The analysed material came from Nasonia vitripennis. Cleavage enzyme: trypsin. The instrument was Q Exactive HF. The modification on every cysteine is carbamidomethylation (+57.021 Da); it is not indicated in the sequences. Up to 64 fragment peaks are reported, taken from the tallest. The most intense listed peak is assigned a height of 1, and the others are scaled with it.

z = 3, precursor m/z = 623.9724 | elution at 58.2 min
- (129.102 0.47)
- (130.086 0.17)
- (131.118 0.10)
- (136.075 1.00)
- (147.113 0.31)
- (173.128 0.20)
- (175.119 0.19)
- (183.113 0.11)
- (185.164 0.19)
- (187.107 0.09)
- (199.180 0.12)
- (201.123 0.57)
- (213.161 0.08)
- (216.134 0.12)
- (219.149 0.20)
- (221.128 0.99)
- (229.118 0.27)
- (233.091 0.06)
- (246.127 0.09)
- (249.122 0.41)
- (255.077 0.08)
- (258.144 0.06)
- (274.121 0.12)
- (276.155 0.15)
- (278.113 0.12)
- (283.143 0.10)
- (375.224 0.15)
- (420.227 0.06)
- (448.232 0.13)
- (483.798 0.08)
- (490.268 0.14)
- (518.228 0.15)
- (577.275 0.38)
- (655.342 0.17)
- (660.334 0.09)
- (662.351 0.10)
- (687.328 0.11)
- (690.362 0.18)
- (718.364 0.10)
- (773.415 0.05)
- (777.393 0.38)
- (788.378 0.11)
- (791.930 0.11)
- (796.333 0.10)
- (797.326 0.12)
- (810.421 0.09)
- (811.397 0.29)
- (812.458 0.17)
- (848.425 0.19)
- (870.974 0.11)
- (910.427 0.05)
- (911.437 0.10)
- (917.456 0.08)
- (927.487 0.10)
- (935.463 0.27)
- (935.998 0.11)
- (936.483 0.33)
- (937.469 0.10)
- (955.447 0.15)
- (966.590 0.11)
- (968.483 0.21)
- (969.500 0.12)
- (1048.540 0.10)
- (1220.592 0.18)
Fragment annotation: 175.119 is y1, 448.232 is y3, 577.275 is y4, 690.362 is y5, 777.393 is y6, 848.425 is y7, 1048.540 is y9, 1220.592 is y11, 718.364 is y13 2+, 811.397 is y15 2+, 249.122 is b2, 917.456 is y8-H2O, 221.128 is a2
Peptide call: TFADSKGDISASIECLR, probability 0.99
Modifications: only the fixed ones
Theoretical neutral mass: 1868.8938 Da
Intensity explained: 30%
Cleavages seen: 10 of 16
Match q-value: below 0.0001
Protein: Aldehyde dehydrogenase domain-containing protein (A0A7M7QWC3)
Residues: 104-120
Taxon: Nasonia vitripennis
Precursor neutral mass: 1868.895 Da
Residues the ladder does not order: T1-F2, A3-D4, S5-K6, G7-D8, I9-S10, C15-L16